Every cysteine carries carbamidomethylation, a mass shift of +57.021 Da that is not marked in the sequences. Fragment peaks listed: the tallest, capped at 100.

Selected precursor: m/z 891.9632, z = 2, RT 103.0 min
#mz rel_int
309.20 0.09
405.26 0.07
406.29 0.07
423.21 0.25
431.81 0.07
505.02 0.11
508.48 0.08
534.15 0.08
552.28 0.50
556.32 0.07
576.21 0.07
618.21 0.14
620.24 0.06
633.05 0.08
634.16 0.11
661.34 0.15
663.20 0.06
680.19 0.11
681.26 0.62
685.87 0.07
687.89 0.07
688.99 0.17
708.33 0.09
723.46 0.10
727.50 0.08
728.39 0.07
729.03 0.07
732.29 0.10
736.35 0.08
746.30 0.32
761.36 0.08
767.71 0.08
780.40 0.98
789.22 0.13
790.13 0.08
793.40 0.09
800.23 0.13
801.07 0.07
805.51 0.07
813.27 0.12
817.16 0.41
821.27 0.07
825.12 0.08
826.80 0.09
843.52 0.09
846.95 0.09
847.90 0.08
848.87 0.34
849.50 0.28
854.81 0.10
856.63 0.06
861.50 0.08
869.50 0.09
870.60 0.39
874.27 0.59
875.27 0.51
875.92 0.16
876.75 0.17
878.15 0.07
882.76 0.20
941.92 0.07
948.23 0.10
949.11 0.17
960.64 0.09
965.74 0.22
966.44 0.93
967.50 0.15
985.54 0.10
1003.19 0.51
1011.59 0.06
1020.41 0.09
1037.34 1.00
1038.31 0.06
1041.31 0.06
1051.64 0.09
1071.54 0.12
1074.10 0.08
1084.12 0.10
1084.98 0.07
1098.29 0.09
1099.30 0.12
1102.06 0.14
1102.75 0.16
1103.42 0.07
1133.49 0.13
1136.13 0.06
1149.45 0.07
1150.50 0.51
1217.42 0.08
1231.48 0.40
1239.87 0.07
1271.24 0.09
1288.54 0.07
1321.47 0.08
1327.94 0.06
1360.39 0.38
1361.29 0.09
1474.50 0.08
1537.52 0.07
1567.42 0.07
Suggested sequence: YLQDLLAWVEENQR(+6.02) 0.99
Modifications: a heavy SILAC label on R14
Molecular formula: C74[13C]6H121N21O25
Explained intensity: 49%
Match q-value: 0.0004
Protein's organism: Mus musculus
Annotated peaks: y2+ = 309.20 | y3+ = 423.21 | y4-H2O+ = 534.15 | y4+ = 552.28 | b5+ = 633.05 | y5-H2O+ = 663.20 | y5+ = 681.26 | b6+ = 746.30 | y6+ = 780.40 | b7-NH3+ = 800.23 | b7-NH3+ 13C = 801.07 | b7+ = 817.16 | precursor-H2O++ = 882.76 | y7+ = 966.44 | y7+ 13C = 967.50 | b8-H2O+ = 985.54 | b8+ = 1003.19 | y8-NH3+ = 1020.41 | y8+ = 1037.34 | y8+ 13C = 1038.31 | y9-NH3+ = 1133.49 | y9+ = 1150.50 | b10+ = 1231.48 | b11+ = 1360.39 | b11+ 13C = 1361.29 | b12+ = 1474.50

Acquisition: The sample was prepared from Mus musculus. Experimental condition: strain: TtT/GF; material: cultured cells; silac mix: vehicle (light) and TGFβ (heavy); fraction: fraction 2. Proteins were digested with trypsin. Analysis was carried out on LTQ Orbitrap. Fragment tolerance: 0.5 m/z.